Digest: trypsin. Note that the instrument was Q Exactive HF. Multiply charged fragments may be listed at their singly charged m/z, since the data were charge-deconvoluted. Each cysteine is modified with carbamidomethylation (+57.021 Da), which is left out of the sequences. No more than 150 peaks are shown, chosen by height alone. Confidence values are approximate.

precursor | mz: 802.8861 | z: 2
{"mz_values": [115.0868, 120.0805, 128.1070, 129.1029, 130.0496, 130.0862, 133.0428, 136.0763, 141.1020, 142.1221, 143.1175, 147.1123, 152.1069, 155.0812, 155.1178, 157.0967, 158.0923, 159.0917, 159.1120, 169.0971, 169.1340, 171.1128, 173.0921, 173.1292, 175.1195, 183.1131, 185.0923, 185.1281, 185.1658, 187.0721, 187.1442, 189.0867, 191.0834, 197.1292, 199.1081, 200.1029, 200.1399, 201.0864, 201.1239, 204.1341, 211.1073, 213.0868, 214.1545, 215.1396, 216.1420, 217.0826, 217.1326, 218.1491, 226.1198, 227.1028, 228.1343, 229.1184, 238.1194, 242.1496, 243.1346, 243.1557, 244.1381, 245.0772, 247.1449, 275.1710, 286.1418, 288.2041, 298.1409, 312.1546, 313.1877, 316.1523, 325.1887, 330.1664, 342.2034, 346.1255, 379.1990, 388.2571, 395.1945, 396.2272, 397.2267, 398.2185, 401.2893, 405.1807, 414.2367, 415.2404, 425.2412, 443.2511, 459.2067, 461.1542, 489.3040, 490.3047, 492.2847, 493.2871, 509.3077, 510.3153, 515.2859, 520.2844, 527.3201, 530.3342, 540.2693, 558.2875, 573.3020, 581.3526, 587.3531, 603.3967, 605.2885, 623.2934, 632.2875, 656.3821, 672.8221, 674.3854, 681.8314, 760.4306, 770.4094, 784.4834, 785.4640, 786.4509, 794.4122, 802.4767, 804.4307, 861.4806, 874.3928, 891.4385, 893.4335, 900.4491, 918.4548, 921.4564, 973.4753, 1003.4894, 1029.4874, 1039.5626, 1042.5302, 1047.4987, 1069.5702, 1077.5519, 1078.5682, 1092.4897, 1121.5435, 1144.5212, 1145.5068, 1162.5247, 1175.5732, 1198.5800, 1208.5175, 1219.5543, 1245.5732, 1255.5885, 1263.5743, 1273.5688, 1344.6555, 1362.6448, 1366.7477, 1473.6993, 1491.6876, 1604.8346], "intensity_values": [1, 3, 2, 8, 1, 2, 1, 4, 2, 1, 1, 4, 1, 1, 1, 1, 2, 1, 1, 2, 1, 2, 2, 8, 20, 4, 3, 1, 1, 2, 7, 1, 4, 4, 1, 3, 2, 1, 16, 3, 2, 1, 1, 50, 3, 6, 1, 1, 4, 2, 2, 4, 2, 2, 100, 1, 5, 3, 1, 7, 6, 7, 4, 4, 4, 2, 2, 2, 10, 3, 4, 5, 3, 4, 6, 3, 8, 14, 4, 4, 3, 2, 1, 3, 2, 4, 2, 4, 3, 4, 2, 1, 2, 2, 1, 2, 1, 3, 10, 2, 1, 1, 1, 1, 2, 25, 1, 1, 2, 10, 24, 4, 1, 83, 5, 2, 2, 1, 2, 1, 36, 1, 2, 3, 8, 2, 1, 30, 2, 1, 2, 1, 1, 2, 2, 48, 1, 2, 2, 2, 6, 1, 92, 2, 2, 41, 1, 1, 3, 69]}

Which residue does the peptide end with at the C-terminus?
R, that is, arginine.

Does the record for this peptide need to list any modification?
No, none to report.

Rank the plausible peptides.
LEVTDEDESGELLR (almost certain, 99%)

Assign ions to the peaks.
y1-NH3+ 158.0923, VT-CO internal 173.1292, y1+ 175.1195, VT-H2O internal 183.1131, GE internal 187.0721, TD-CO internal 189.0867, VT internal 201.1239, EV-H2O internal 211.1073, a2+ 215.1396, a2+ isotope 216.1420, TD internal 217.0826, EV internal 229.1184, b2+ 243.1346, b2+ isotope 244.1381, DE internal 245.0772, y2+ 288.2041, VTD-H2O internal 298.1409, EVT-H2O internal 312.1546, VTD internal 316.1523, EVT internal 330.1664, b3+ 342.2034, TDE internal 346.1255, y3+ 401.2893, b4-H2O+ 425.2412, b4+ 443.2511, TDED internal 461.1542, y4+ 530.3342, b5-H2O+ 540.2693, y5+ 587.3531, y11++ 632.2875, y12-H2O++ 672.8221, y6+ 674.3854, y12++ 681.8314, y8-H2O+ 900.4491, y8+ 918.4548, y9-H2O+ 1029.4874, y9+ 1047.4987, y10-H2O+ 1144.5212, y10-NH3+ 1145.5068, y10+ 1162.5247, y11-H2O+ 1245.5732, y11+ 1263.5743, y12+ 1362.6448, y13+ 1491.6876

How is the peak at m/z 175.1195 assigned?
The peak at m/z 175.1195 is y1+: the last residue (R), charge 1+.

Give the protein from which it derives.
DUF2017 domain-containing protein (SRIMR7_25680, A0ABY3Z605), residues 159 to 172.

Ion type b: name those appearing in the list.
b2, b3 and b4.

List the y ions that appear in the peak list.
y1, y2, y3, y4, y5, y6, y8, y9, y10, y11, y12 and y13.